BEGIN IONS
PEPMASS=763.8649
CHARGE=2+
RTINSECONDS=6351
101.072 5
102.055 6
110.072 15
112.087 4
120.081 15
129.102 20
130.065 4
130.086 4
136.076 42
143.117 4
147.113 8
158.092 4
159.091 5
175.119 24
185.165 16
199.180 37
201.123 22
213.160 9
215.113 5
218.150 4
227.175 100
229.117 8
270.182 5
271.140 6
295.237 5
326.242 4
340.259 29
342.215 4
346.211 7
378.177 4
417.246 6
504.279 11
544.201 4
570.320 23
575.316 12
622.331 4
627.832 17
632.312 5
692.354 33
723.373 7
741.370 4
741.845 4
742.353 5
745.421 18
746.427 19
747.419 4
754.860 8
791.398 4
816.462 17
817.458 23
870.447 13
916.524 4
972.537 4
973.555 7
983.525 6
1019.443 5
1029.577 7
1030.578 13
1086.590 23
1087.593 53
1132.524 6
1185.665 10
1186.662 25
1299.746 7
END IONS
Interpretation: [+27.9949]-DEDRIFTNLYGR
Probability: 80%
Alternatives: none found
Annotated peaks: {"175.119": "y1", "622.331": "y5", "723.373": "y6", "870.447": "y7", "983.525": "y8", "570.320": "y9^2", "627.832": "y10^2", "692.354": "y11^2", "544.201": "b4", "1019.443": "b8", "1132.524": "b9", "158.092": "y1-17", "215.113": "y2-17", "378.177": "y3-17", "754.860": "precursor-18^2", "102.055": "imm E", "112.087": "imm R-17", "120.081": "imm F", "136.076": "imm Y"}

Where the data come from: Taxon: Mus musculus. Conditions of this sample: genotype: wild type; material: heart; extract: integral membrane fraction (carbonate-extracted); time: adult. Digestion enzyme: trypsin.